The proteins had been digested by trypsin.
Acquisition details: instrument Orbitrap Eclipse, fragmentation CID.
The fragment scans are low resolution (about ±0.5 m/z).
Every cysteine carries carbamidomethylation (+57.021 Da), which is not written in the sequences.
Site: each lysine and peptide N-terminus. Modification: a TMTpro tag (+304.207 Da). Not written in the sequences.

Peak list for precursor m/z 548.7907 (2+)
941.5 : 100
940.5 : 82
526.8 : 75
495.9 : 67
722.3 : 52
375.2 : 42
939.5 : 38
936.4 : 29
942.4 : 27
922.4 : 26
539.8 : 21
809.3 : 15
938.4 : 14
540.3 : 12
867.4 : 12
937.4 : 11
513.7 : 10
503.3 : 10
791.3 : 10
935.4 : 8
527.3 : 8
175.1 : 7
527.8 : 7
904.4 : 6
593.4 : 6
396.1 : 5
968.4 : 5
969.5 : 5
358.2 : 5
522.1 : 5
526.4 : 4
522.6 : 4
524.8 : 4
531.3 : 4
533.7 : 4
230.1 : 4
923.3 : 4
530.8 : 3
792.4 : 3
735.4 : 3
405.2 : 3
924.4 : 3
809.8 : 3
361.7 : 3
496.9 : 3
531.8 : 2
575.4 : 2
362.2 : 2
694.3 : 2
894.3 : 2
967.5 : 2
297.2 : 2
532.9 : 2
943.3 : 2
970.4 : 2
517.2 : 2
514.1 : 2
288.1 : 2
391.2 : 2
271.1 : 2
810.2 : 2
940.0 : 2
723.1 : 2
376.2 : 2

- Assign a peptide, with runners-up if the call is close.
  1) GCAESLR, confident

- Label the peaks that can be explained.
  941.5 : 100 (?)
940.5 : 82 (?)
526.8 : 75 (?)
495.9 : 67 (?)
722.3 : 52 (b4)
375.2 : 42 (y3)
939.5 : 38 (?)
936.4 : 29 (?)
942.4 : 27 (?)
922.4 : 26 (b6)
539.8 : 21 (prec-H2O++)
809.3 : 15 (b5)
938.4 : 14 (?)
540.3 : 12 (?)
867.4 : 12 (?)
937.4 : 11 (?)
513.7 : 10 (?)
503.3 : 10 (?)
791.3 : 10 (b5-H2O)
935.4 : 8 (?)
527.3 : 8 (?)
175.1 : 7 (y1)
527.8 : 7 (?)
904.4 : 6 (b6-H2O)
593.4 : 6 (b3)
396.1 : 5 (?)
968.4 : 5 (?)
969.5 : 5 (?)
358.2 : 5 (y3-NH3)
522.1 : 5 (b2)
526.4 : 4 (?)
522.6 : 4 (?)
524.8 : 4 (?)
531.3 : 4 (?)
533.7 : 4 (?)
230.1 : 4 (?)
923.3 : 4 (b6 iso1)
530.8 : 3 (?)
792.4 : 3 (b5-H2O iso1)
735.4 : 3 (y6)
405.2 : 3 (?)
924.4 : 3 (?)
809.8 : 3 (?)
361.7 : 3 (?)
496.9 : 3 (?)
531.8 : 2 (?)
575.4 : 2 (?)
362.2 : 2 (b1)
694.3 : 2 (a4)
894.3 : 2 (?)
967.5 : 2 (?)
297.2 : 2 (?)
532.9 : 2 (?)
943.3 : 2 (?)
970.4 : 2 (?)
517.2 : 2 (?)
514.1 : 2 (?)
288.1 : 2 (?)
391.2 : 2 (?)
271.1 : 2 (y2-NH3)
810.2 : 2 (?)
940.0 : 2 (?)
723.1 : 2 (b4 iso1)
376.2 : 2 (y3 iso1)

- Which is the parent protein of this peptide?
  Adenosylhomocysteinase (ahcY, A0ABY3WS63), residues 279 to 285.

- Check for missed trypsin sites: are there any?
  Count: 0.

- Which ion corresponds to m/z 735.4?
  At m/z 735.4: y6, corresponding to the last 6 residues (CAESLR), charge 1+.